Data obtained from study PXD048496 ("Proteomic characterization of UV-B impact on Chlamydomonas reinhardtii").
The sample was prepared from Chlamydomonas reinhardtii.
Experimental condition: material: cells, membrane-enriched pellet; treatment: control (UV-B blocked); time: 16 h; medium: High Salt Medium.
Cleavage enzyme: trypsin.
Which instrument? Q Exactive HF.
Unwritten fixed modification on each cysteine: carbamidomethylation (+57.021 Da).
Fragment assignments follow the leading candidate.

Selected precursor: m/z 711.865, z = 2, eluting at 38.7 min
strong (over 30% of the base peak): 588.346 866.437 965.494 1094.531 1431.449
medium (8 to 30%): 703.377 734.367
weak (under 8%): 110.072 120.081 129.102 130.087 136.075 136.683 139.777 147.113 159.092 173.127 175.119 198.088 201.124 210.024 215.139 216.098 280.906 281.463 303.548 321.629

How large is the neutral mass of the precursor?
Computed: 1421.715 Da. Method: (m/z − 1.00728) × 2.

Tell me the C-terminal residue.
Arginine, written R.

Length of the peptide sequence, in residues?
It contains 14 residues.

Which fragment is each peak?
{"y1 +R": 175.119, "y6": 588.346, "y7 +D": 703.377, "y8 +Y": 866.437, "y9 +V": 965.494, "b3 +AGS": 216.098, "b3-H2O": 198.088, "internal SL-CO": 173.127, "internal SL": 201.124, "imm. Y": 136.075}

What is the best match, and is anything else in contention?
* AGSLEVYDLGAATR (99%)

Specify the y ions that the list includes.
y1, y6, y7, y8 and y9.

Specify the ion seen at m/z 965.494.
m/z: 965.494 | Ion: y9 | Description: the last 9 residues (VYDLGAATR), charge 1+